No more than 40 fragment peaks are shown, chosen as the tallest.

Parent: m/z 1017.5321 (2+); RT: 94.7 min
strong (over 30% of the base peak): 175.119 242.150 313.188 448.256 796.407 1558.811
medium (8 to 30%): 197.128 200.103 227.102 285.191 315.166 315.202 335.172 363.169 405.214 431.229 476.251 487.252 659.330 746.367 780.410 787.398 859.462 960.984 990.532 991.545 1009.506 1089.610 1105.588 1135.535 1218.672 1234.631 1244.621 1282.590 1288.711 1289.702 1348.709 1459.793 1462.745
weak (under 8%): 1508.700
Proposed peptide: LGAAYPNLEFVLSTAGDPAK, confident
Molecular formula: C93H144N22O29; Calculated mass: 2033.0470 Da; Backbone bonds with an ion: 10 of 19; Organism: Paracoccus denitrificans; Neutral mass: 2033.050 Da; Order not fixed by the main ion series: G2-A3, P6-L8, F10-L12, T14-A15, G16-D17, P18-K20
Peak assignments: internal GAA at 200.103, b3 at 242.150, a4 at 285.191, b4 at 313.188, y3 at 315.202, internal GAAY at 363.169, a5 at 448.256, b5 at 476.251, y5 at 487.252, y7 at 659.330, y8 at 746.367, y19++ at 960.984, y11 at 1105.588, y12 at 1234.631, y15 at 1558.811

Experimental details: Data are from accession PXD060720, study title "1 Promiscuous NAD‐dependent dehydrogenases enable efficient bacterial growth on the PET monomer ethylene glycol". The sample material stems from Paracoccus denitrificans SD1. Experimental condition: material: cells. Digestion enzyme: trypsin. Fragmentation was carried out by HCD, with Orbitrap Exploris 480 as the instrument.